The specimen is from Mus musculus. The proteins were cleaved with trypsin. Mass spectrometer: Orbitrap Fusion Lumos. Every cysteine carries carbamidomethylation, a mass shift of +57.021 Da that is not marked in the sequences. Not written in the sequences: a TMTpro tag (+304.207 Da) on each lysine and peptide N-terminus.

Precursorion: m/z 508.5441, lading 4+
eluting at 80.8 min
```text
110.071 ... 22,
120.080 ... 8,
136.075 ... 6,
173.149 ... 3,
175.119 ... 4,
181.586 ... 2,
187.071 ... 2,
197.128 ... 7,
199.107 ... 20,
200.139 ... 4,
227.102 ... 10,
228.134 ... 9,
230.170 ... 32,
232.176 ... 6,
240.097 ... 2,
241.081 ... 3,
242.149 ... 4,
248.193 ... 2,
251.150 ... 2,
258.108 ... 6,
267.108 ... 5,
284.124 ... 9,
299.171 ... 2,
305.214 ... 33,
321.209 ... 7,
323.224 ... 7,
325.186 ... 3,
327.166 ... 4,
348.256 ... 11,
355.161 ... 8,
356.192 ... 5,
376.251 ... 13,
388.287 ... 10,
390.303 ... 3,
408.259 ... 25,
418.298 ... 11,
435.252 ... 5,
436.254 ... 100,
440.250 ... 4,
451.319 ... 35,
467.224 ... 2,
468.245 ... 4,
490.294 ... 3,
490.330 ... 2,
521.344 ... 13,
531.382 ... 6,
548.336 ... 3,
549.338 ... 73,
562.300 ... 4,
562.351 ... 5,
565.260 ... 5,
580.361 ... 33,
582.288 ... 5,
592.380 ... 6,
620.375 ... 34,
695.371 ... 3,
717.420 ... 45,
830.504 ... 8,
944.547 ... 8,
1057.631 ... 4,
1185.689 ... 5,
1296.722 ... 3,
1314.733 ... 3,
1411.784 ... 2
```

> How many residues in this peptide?
Residues: 13.

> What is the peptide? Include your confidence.
1. MLAPEGALNIHEK [secure]

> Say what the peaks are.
{"imm(H)": 110.071, "int(EG)": 187.071, "int(PE-CO)": 199.107, "int(LN-CO)": 200.139, "int(PE)": 227.102, "int(LN)": 228.134, "int(EGA-H2O)": 240.097, "int(GAL)": 242.149, "int(IH)": 251.150, "int(EGA)": 258.108, "int(HE)": 267.108, "int(PEG)": 284.124, "int(ALN)": 299.171, "whole tag": 305.214, "int(APEG)": 355.161, "int(GALN)": 356.192, "a1+": 408.259, "b1+": 436.254, "y1+": 451.319, "int(PEGAL)": 468.245, "a2+": 521.344, "b2+": 549.338, "y2-H2O+": 562.351, "y2+": 580.361, "int(PEGALN)": 582.288, "a3+": 592.380, "b3+": 620.375, "y4+": 830.504, "y5+": 944.547, "y6+": 1057.631, "y8+": 1185.689, "b10-H2O+": 1296.722, "b10+": 1314.733, "y10+": 1411.784}

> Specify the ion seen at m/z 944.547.
The signal at m/z 944.547 corresponds to y5+, namely the last 5 residues (NIHEK), charge 1+.

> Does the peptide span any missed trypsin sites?
No, none.

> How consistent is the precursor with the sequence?
Compared with the calculated m/z (508.5443), the error amounts to -0.3 ppm.

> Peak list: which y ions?
y1, y2, y4, y5, y6, y8 and y10.